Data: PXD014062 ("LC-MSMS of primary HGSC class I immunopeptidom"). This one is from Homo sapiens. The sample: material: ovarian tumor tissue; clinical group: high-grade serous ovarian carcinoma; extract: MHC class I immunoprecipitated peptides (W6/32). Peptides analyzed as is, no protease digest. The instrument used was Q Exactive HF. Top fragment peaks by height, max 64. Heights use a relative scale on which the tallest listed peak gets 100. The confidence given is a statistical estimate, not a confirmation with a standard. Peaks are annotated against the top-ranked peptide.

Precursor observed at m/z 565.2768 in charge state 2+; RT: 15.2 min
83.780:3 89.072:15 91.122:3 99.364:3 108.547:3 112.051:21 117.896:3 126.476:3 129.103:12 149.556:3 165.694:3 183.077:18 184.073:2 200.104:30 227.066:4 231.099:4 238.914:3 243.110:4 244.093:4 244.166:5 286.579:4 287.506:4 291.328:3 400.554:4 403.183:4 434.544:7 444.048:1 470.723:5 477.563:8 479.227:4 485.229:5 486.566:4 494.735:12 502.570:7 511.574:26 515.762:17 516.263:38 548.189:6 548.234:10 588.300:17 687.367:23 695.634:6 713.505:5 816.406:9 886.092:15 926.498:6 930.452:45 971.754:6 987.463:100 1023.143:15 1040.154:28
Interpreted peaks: 244.166 = y_2 +PK, 588.300 = y_5 +TEN, 687.367 = y_6 +V, 816.406 = y_7 +E, 930.452 = y_8 +N, 200.104 = b_2 +AQ, 129.103 = y_1-H2O, 183.077 = b_2-NH3
Possible sequences:
  AQNEVTENPK | 0.99
Mods: none
Calculated monoisotopic mass: 1128.5411 Da
Error: -1.8 ppm
Matched intensity: 27%
Bonds covered: 5 of 9
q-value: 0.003
Source protein: Leucine-rich repeat flightless-interacting protein 1 (LRRFIP1, Q32MZ4)
Observed mass: 1128.539 Da
Stretches of unproven order: A1-Q2, T6-N8, P9-K10